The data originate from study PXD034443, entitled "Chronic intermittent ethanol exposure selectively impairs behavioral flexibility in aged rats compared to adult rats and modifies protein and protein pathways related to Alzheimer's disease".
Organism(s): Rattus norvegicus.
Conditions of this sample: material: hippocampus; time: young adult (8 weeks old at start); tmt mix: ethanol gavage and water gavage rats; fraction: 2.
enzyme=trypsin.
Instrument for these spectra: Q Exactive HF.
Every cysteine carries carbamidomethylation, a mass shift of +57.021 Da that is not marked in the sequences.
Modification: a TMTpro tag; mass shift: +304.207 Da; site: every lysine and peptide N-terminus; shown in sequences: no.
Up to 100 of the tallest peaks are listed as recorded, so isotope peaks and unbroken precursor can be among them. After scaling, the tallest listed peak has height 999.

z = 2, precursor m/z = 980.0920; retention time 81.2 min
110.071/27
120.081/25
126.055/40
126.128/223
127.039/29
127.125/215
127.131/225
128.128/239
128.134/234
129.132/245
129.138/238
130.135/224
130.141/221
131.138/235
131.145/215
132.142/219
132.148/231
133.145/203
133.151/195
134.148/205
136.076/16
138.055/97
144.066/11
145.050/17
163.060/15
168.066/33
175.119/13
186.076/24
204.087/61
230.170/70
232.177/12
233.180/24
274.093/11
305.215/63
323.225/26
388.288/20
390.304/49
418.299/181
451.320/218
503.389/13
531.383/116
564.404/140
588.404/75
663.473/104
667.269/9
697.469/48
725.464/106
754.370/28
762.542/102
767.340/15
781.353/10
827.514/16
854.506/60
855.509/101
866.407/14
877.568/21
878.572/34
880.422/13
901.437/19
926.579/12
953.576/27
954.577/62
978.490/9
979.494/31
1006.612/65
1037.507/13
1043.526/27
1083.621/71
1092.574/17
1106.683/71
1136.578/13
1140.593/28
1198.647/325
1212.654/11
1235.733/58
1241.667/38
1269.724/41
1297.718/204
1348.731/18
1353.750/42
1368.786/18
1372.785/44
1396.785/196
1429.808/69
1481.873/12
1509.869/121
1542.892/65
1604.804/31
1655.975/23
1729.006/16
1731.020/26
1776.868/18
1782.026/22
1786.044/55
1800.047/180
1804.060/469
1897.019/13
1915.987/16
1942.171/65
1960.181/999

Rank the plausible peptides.
LLGHEVEDVVIK (prob. 99%)

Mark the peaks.
451.320  y1+
564.404  y2+
663.473  y3+
762.542  y4+
877.568  y5+
1006.612  y6+
418.299  b1+
531.383  b2+
588.404  b3+
725.464  b4+
854.506  b5+
953.576  b6+
390.304  a1+
503.389  a2+
697.469  a4+
110.071  Imm-H
305.215  tag ion
126.128  reporter ion
127.125  reporter ion
127.131  reporter ion
128.128  reporter ion
128.134  reporter ion
129.132  reporter ion
129.138  reporter ion
130.135  reporter ion
130.141  reporter ion
131.138  reporter ion
131.145  reporter ion
132.142  reporter ion
132.148  reporter ion
133.145  reporter ion
133.151  reporter ion
134.148  reporter ion

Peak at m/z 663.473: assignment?
m/z 663.473 is identified as y3+, representing the last 3 residues (VIK), charge 1+.

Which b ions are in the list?
b1, b2, b3, b4, b5 and b6.

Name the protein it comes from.
Regulator of nonsense transcripts 1 (Upf1, A0A0U1RS25), residues 451 to 462.

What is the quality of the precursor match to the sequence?
The m/z calculates to 980.0922, so the error is -0.2 ppm.